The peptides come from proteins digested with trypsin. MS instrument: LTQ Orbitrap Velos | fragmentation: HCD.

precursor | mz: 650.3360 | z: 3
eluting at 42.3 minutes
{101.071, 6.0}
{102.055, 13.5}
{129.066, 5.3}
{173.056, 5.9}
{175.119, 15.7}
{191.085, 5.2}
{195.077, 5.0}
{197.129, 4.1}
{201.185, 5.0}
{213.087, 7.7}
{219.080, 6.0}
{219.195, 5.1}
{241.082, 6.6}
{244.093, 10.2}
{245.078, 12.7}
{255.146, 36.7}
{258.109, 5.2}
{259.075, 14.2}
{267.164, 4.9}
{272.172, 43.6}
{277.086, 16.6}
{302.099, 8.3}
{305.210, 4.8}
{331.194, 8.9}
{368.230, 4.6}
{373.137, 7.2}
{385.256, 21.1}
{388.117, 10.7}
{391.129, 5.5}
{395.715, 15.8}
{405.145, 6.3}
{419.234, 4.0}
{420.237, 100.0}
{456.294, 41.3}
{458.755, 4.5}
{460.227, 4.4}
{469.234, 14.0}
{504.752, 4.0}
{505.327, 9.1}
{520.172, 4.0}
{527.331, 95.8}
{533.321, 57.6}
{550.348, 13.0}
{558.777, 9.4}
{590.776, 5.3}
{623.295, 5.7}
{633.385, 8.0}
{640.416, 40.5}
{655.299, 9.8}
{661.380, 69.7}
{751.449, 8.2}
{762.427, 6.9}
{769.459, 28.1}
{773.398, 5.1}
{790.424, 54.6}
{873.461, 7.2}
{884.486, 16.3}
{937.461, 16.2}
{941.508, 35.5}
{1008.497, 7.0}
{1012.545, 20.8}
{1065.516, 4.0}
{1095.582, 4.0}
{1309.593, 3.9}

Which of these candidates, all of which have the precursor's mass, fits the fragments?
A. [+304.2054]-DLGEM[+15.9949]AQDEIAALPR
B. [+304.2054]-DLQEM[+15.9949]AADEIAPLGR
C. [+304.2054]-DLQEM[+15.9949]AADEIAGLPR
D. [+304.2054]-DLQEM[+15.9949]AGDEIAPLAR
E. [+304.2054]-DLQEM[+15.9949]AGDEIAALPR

It is E, [+304.2054]-DLQEM[+15.9949]AGDEIAALPR. Ion matches (b and y): 14 for A, 9 for B, 11 for C, 16 for D and 18 for E.

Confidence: high
What each peak is: {"101.071": "Q immonium", "102.055": "E immonium", "129.066": "internal AG", "173.056": "internal GD", "175.119": "y1", "191.085": "internal M[+15.9949]A-CO", "219.080": "internal M[+15.9949]A", "244.093": "internal AGD", "245.078": "internal DE", "255.146": "y2-NH3", "258.109": "internal QE", "259.075": "internal EM[+15.9949]-H2O", "272.172": "y2", "277.086": "internal EM[+15.9949]", "302.099": "internal GDE", "305.210": "whole tag", "368.230": "y3-NH3", "373.137": "internal AGDE", "385.256": "y3", "391.129": "internal M[+15.9949]AGD", "405.145": "internal QEM[+15.9949]", "420.237": "b1", "456.294": "y4", "505.327": "a2", "527.331": "y5", "533.321": "b2", "633.385": "a3", "640.416": "y6", "661.380": "b3", "751.449": "y7-H2O", "762.427": "a4", "769.459": "y7", "773.398": "b4-NH3", "790.424": "b4", "873.461": "b5-CH4SO", "884.486": "y8", "937.461": "b5", "941.508": "y9", "1008.497": "b6", "1012.545": "y10", "1065.516": "b7", "1095.582": "y11-CH4SO", "1309.593": "b9"}